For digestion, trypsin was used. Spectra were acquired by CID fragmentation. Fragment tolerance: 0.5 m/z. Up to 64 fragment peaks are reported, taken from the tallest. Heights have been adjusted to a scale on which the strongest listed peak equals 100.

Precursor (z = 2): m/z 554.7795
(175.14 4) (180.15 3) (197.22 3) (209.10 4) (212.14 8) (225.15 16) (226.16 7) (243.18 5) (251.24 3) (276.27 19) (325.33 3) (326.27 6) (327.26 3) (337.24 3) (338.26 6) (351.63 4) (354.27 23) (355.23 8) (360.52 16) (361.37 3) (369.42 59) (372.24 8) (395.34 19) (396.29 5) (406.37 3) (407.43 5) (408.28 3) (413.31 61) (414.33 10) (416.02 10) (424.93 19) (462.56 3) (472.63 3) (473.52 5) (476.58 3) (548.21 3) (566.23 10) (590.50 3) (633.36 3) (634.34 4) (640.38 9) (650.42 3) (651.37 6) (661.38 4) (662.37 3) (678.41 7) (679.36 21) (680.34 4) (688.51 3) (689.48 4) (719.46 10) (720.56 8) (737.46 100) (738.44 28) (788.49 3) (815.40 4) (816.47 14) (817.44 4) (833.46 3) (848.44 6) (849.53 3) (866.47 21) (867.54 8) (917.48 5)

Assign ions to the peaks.
- y1, 175.14
- b2-H2O, 225.15
- b2, 243.18
- y2, 276.27
- b3-H2O, 354.27
- y6++, 369.42
- b3, 372.24
- y3-H2O, 395.34
- y3, 413.31
- y3 iso1, 414.33
- y7-H2O++, 424.93
- b5-NH3, 566.23
- y5, 640.38
- b6-H2O, 678.41
- b6-NH3, 679.36
- b6-NH3 iso1, 680.34
- y6-H2O, 719.46
- y6, 737.46
- y6 iso1, 738.44
- b7-H2O, 815.40
- b7-NH3, 816.47
- b7-NH3 iso1, 817.44
- b7, 833.46
- y7-H2O, 848.44
- y7, 866.47
- y7 iso1, 867.54
- b8-NH3, 917.48

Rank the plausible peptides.
1. QNEPNIHTR: 0.99

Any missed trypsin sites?
Count: 0.

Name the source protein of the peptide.
PA14 domain-containing protein (Bd3184, Q6MIH4, Bdellovibrio bacteriovorus), residues 21 to 29.

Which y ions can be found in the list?
y1, y2, y3, y5, y6 and y7.

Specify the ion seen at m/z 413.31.
Identity of m/z 413.31: y3 - the last 3 residues (HTR), charge 1+.